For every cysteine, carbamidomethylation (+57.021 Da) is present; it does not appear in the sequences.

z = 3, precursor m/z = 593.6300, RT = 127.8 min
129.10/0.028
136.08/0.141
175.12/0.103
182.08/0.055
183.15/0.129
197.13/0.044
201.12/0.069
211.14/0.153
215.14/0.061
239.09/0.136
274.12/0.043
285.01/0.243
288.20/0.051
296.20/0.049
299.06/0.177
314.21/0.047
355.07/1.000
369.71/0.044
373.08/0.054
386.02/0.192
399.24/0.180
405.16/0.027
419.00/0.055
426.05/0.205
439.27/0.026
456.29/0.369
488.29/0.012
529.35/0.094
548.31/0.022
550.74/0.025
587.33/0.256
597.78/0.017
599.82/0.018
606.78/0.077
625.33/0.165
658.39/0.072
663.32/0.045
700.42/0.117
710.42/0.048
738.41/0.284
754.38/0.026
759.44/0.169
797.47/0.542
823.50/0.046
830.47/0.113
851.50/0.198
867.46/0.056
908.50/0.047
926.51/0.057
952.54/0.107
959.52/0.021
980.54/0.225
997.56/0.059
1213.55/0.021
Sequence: LCMVSSAAEATEQILR [very likely]
Molecular formula: C73H127N21O26S2
Explained intensity: 10%
Backbone bonds with an ion: 9 of 15
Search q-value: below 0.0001
Protein match: T-complex protein 1 subunit beta (cct-2, P47207)
Protein positions: 495-510
Precursor neutral mass: 1777.868 Da
Ions assigned:
* 759.44 = y6
* 830.47 = y7
* 175.12 = y1
* 529.35 = y4
* 658.39 = y5
* 288.20 = y2
* 274.12 = b2
* 405.16 = b3
* 959.52 = y8
Apparently also in the isolation window: LREPELLEPLMPAIR [z=3] - b3 399.24, y4 456.29, y5 587.33, b5 625.33, y6 700.42, b6 738.41, y7 797.47, b7 851.50, y8 926.51, b8 980.54

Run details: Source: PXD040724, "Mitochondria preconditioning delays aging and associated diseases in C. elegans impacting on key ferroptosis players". Species: Caenorhabditis elegans. Sample details: material: whole worms; extract: tryptic digest of worm lysate. Proteolysis was carried out with trypsin. The instrument was Q Exactive.